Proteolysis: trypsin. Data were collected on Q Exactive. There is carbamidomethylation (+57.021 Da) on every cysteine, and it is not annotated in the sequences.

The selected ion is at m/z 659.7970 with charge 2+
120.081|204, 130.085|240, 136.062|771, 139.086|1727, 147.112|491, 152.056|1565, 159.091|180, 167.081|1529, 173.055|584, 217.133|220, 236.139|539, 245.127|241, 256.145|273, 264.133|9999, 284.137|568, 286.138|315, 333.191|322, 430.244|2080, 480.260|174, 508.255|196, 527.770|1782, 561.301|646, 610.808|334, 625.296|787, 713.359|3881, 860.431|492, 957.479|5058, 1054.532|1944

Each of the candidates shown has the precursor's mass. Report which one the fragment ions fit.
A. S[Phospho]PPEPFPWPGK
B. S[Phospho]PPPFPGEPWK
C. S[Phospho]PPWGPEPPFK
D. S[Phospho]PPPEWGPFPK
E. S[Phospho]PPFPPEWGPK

B (S[Phospho]PPPFPGEPWK).

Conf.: 99%
Fragment assignments:
147.112  y1
333.191  y2
430.244  y3
713.359  y6
860.431  y7
957.479  y8
1054.532  y9
527.770  y9^2+
130.085  y1-17
167.081  b2-98
264.133  b3-98
508.255  b5-98
610.808  prec-98^2+
217.133  int. PF-28
245.127  int. PF
256.145  int. PW-28
284.137  int. PW
625.296  int. PPFPGE
120.081  imm(F)
159.091  imm(W)